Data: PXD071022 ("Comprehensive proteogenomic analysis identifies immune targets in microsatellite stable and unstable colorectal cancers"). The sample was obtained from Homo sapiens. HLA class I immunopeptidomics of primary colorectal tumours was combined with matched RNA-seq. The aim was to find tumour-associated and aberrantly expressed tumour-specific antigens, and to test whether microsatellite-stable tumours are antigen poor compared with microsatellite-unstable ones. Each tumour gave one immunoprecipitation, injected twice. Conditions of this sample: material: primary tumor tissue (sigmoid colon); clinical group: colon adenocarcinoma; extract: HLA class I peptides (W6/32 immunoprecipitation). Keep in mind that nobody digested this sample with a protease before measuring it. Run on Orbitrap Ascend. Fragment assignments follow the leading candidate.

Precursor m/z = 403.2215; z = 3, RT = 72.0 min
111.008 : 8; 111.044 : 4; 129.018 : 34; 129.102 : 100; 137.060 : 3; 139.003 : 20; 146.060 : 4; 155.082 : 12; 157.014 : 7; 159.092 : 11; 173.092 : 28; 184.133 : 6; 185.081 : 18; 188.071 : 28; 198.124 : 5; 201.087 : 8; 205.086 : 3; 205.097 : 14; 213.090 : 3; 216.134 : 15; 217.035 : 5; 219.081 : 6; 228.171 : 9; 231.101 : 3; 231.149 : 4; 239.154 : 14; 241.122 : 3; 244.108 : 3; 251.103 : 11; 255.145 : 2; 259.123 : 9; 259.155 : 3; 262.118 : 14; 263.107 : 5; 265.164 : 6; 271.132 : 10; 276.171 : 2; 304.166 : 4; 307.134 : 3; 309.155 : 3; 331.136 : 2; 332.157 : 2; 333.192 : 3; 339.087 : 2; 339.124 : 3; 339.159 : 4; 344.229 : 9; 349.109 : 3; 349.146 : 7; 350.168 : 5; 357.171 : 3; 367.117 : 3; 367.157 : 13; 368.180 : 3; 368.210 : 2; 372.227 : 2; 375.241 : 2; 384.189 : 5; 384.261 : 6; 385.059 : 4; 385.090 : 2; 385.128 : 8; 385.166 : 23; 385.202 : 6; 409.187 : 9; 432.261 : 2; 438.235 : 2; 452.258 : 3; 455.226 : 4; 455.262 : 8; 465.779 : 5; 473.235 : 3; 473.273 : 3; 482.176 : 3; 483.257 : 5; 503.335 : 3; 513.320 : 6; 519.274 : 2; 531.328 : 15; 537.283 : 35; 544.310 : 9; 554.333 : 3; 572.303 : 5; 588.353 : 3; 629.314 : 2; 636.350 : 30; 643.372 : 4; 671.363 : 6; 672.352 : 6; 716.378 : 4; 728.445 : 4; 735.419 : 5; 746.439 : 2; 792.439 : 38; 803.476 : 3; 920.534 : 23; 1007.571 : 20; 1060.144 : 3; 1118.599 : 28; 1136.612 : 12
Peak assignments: 205.097 (y1), 262.118 (y2), 409.187 (y3), 537.283 (y4), 636.350 (y5), 735.419 (y6), 368.210 (y6++), 792.439 (y7), 920.534 (y8), 1007.571 (y9), 1136.612 (y10), 201.087 (b2), 473.235 (b5), 572.303 (b6), 244.108 (y2-H2O), 519.274 (y4-H2O), 452.258 (y8-NH3++), 1118.599 (y10-H2O), 455.226 (b5-H2O), 173.092 (a2), 544.310 (a6), 333.192 (internal-KFG), 375.241 (internal-VKF), 384.261 (internal-KGVV), 432.261 (internal-VKFG), 159.092 (Imm-W)
Proposed sequence: AESKGVVKFGW
Certainty: very high, 99%
Mods: none; Molecular formula: C57H86N14O15; Theoretical neutral mass: 1206.6397 Da; Mass error: +2.4 ppm; Bonds covered: 10 of 10; From protein: Solute carrier family 12 member 2 (SLC12A2, P55011); Residues: 277-287; Species: Homo sapiens; Order taken from the database: none